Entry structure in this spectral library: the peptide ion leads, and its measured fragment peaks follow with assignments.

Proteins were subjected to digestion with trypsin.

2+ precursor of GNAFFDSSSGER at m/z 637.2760
103.127 ... 32
110.071 ... 95
116.070 ... 17
120.081 ... 280 = immonium F
127.056 ... 100
129.101 ... 445
136.074 ... 52
141.080 ... 16
147.107 ... 79
155.059 ... 137
156.137 ... 60
169.095 ... 17
172.073 ... 466 = b2
175.117 ... 107 = y1
183.110 ... 27
187.105 ... 22
191.118 ... 70 = internal AF-CO
198.090 ... 90
201.128 ... 33
213.113 ... 22
215.120 ... 39
219.113 ... 34 = internal AF
226.101 ... 60
243.111 ... 366 = b3
256.175 ... 17
259.169 ... 22
263.110 ... 22
267.145 ... 49
274.146 ... 24
285.194 ... 25
297.132 ... 24
315.178 ... 21
317.162 ... 22
319.140 ... 19
327.196 ... 62
345.158 ... 193
362.183 ... 56 = a4
390.177 ... 33 = b4
448.217 ... 49 = y4
492.224 ... 32
535.249 ... 101 = y5
610.299 ... 18
622.279 ... 420 = y6
719.291 ... 42 = y7-H2O
722.365 ... 23
737.306 ... 589 = y7
760.397 ... 47
829.404 ... 21
844.416 ... 63
847.432 ... 66
866.362 ... 65 = y8-H2O
884.375 ... 999 = y8
945.458 ... 25
960.516 ... 31
975.478 ... 22
1013.437 ... 34 = y9-H2O
1031.443 ... 428 = y9
1102.479 ... 142 = y10
1145.593 ... 20
1184.624 ... 23
1201.639 ... 42
1236.641 ... 33
1254.644 ... 24
1256.631 ... 59
ID confidence: 0.99

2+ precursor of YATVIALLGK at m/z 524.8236
115.086 ... 177
120.081 ... 868
129.097 ... 549
130.077 ... 104
136.075 ... 999 = immonium Y
143.084 ... 223
147.094 ... 252
155.097 ... 107
157.086 ... 87
159.091 ... 122
166.086 ... 885
171.132 ... 365
173.126 ... 203
175.092 ... 407
183.130 ... 147
187.124 ... 112
195.076 ... 190
199.138 ... 284
201.123 ... 200
204.135 ... 175 = y2
207.113 ... 539 = a2
213.144 ... 82
235.108 ... 433 = b2
253.119 ... 563
283.142 ... 339
304.129 ... 173
318.144 ... 98 = b3-H2O
340.159 ... 284
385.234 ... 160
397.221 ... 159
408.225 ... 83
415.218 ... 129
423.249 ... 82
425.256 ... 232
430.294 ... 85
436.222 ... 145
443.212 ... 82
451.251 ... 238
453.248 ... 458
479.247 ... 338
489.218 ... 112
497.256 ... 215
501.340 ... 176 = y5
507.243 ... 198
550.297 ... 206
566.330 ... 165
595.318 ... 100
614.424 ... 369 = y6
687.354 ... 348
687.364 ... 151
713.489 ... 146 = y7
736.378 ... 385
809.476 ... 125
814.539 ... 306 = y8
837.427 ... 444
850.421 ... 261
863.442 ... 131
865.476 ... 206
885.584 ... 133 = y9
892.498 ... 126
910.506 ... 175
934.479 ... 448
937.503 ... 138
955.500 ... 163
ID confidence: 0.99

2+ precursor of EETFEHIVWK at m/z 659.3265
103.128 ... 79
110.071 ... 173 = immonium H
120.080 ... 280 = immonium F
129.101 ... 999 = y1-H2O
130.076 ... 178
136.075 ... 58
147.111 ... 290 = y1
156.138 ... 117
157.103 ... 57
159.091 ... 199 = immonium W
169.128 ... 92
171.105 ... 66
174.158 ... 409
177.102 ... 62
185.116 ... 48
187.096 ... 50
195.079 ... 60
201.126 ... 91
213.100 ... 100
222.089 ... 111
231.098 ... 200 = a2
241.086 ... 99 = b2-H2O
244.135 ... 60
249.121 ... 56
253.138 ... 42
259.094 ... 126 = b2
285.214 ... 57
288.113 ... 190
300.169 ... 75
316.166 ... 57 = y2-NH3
327.215 ... 48
333.192 ... 226 = y2
342.131 ... 88 = b3-H2O
380.196 ... 52 = internal EHI
387.180 ... 50
432.257 ... 127 = y3
515.223 ... 67 = internal TFEH
530.286 ... 107 = y8 2+
542.264 ... 45
545.348 ... 86 = y4
554.299 ... 137
569.310 ... 107
587.317 ... 300
628.311 ... 117
640.338 ... 150
650.323 ... 169 = precursor-H2O 2+
682.403 ... 148 = y5
755.299 ... 221 = b6-H2O
773.309 ... 131 = b6
782.410 ... 185
811.444 ... 183 = y6
840.389 ... 48
844.415 ... 154
868.385 ... 183 = b7-H2O
913.450 ... 43
937.450 ... 58
957.485 ... 112
1141.519 ... 59
1143.537 ... 78
1170.593 ... 67 = y9-H2O
1225.623 ... 75
1243.643 ... 134
1245.645 ... 187
1296.639 ... 67
ID confidence: 0.99

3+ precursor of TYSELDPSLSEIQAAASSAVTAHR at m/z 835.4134
101.070 ... 78 = immonium Q
136.075 ... 131 = immonium Y
175.119 ... 139 = y1
185.090 ... 83 = internal PS
189.087 ... 84 = internal SE-CO
199.127 ... 79
217.082 ... 305 = internal SE
237.123 ... 999 = a2
242.149 ... 58 = internal IQ
265.117 ... 288 = b2
282.110 ... 67
300.122 ... 54
312.178 ... 52 = y2
330.166 ... 141 = internal SEL
334.143 ... 121 = b3-H2O
344.103 ... 70
352.150 ... 100 = b3
383.214 ... 73 = y3
385.211 ... 63 = internal PSLS
427.137 ... 412
445.167 ... 169
463.183 ... 113 = b4-H2O
481.194 ... 82 = b4
484.264 ... 183 = y4
496.240 ... 102
514.255 ... 140 = internal PSLSE
540.223 ... 333
558.234 ... 198
583.335 ... 120 = y5
599.337 ... 52
611.267 ... 79
627.339 ... 114 = internal PSLSEI
629.270 ... 78
654.370 ... 142 = y6
671.319 ... 142
691.291 ... 59 = b6-H2O
700.307 ... 80
709.301 ... 94 = b6
724.351 ... 63
741.390 ... 270 = y7
758.411 ... 86
826.436 ... 90
828.432 ... 552 = y8
899.469 ... 752 = y9
932.478 ... 55
970.505 ... 696 = y10
1041.544 ... 737 = y11
1091.531 ... 58
1151.567 ... 81
1152.581 ... 118 = y12-NH3
1169.601 ... 756 = y12
1204.548 ... 55 = b11-H2O
1222.566 ... 58
1282.687 ... 334 = y13
1313.719 ... 59
1411.732 ... 137 = y14
1498.757 ... 254 = y15
1509.831 ... 134
1777.909 ... 101 = y18-H2O
1795.934 ... 489 = y18
1910.962 ... 61 = y19
1968.061 ... 145
2032.069 ... 81
2240.108 ... 52 = y22
ID confidence: 0.99

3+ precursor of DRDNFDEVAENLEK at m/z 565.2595
102.056 ... 233 = immonium E
103.132 ... 79
110.071 ... 142
120.081 ... 460 = immonium F
129.100 ... 999
133.061 ... 81
136.075 ... 206
143.096 ... 93
147.109 ... 236
159.087 ... 68
174.160 ... 461
187.121 ... 122
201.108 ... 143
215.121 ... 115
244.107 ... 182
249.160 ... 237
258.145 ... 64 = y2-H2O
277.155 ... 171
315.134 ... 115
320.130 ... 60
334.177 ... 270
341.225 ... 76
357.173 ... 83 = internal ENL
378.729 ... 86
405.250 ... 152
409.203 ... 69
427.212 ... 130
437.195 ... 82
445.224 ... 99
449.741 ... 72
455.184 ... 317
467.125 ... 279
469.309 ... 89
473.213 ... 314
485.156 ... 253
501.214 ... 385
503.275 ... 124
517.301 ... 104
519.217 ... 102
547.367 ... 115
548.284 ... 133
614.317 ... 60 = y5-H2O
620.282 ... 70 = a5
632.326 ... 193 = y5
648.273 ... 217 = b5
703.362 ... 748 = y6
763.299 ... 557 = b6
774.409 ... 80
802.429 ... 201 = y7
864.351 ... 134 = a7
867.447 ... 60
868.436 ... 106
885.459 ... 287
892.342 ... 698 = b7
914.469 ... 101
930.508 ... 134
943.556 ... 149
956.487 ... 124
960.472 ... 181
984.523 ... 66
987.580 ... 165
1057.579 ... 162
1093.565 ... 70
1113.547 ... 86
ID confidence: 0.99